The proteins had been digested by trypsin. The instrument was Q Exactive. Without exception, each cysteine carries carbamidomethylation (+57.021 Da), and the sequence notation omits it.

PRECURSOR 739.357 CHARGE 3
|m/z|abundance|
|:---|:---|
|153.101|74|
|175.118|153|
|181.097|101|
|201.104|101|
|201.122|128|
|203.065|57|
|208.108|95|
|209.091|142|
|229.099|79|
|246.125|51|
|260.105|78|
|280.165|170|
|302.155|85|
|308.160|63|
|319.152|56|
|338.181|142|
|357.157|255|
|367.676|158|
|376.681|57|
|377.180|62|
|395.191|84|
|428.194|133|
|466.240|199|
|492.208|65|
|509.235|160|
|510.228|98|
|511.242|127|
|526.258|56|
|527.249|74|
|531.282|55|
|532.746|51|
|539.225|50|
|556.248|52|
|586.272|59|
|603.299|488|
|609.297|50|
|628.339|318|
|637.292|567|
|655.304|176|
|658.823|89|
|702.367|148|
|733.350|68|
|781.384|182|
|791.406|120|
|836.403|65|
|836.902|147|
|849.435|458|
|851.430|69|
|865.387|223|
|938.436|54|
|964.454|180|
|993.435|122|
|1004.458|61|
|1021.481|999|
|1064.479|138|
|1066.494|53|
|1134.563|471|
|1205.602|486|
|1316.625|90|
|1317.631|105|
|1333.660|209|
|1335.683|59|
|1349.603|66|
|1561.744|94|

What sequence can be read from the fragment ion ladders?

The precursor ion at m/z 739.357 carries charge 3+, so its neutral mass is 2215.049 Da.

The y series is read from the C-terminus and starts from water plus a proton (19.018):
y1 175.118: +156.100 = R
y2 338.181: +163.063 = Y
y3 466.240: +128.059 = Q
y4 603.299: +137.059 = H
y5 702.367: +99.068 = V
y6 849.435: +147.068 = F
y7 964.454: +115.019 = D
y8 1021.481: +57.027 = G
y9 1134.563: +113.082 = L/I
y10 1205.602: +71.039 = A
y11 1333.660: +128.058 = Q
y13 1561.744: +228.084 = maybe M + P, or N + N; order not shown
Intact peptide (MH+) less the final y ion: 654.31 = unidentified residues

The b series goes from the N-terminus, and its starting value is a proton (1.007):
b? 527.249: +526.242 = unidentified residues
b? 655.304: +128.055 = Q

That gives <526.242>Q<228.084>QALGDFVHQYR; these steps do not settle the rest. Any L could be I.

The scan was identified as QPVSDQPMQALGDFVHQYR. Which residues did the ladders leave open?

QPVSD accounts for the 526.242 gap (calc. 526.239).
PM accounts for the 228.084 gap (calc. 228.093).
Peptide mass: 2215.048 Da (calculated).

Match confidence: confident
Peak annotations: 175.118 y1; 201.104 int(PM-CO); 203.065 int(SD); 208.108 b2-H2O; 209.091 b2-NH3; 229.099 int(PM); 260.105 int(MQ); 302.155 y4++; 308.160 b3-NH3; 338.181 y2; 357.157 int(QPM); 395.191 b4-NH3; 428.194 int(PMQA); 466.240 y3; 509.235 b5-H2O; 511.242 y8++; 527.249 b5; 586.272 y4-NH3; 603.299 y4; 637.292 b6-H2O; 655.304 b6; 658.823 y11-NH3++; 702.367 y5; 733.350 precursor-H2O+++; 781.384 y13++; 836.403 y14-H2O++; 836.902 y14-NH3++; 849.435 y6; 865.387 b8-H2O; 964.454 y7; 993.435 b9-H2O; 1004.458 y8-NH3; 1021.481 y8; 1064.479 b10-H2O; 1134.563 y9; 1205.602 y10; 1316.625 y11-NH3; 1317.631 y11-NH3 isotope; 1333.660 y11; 1349.603 b13-H2O; 1561.744 y13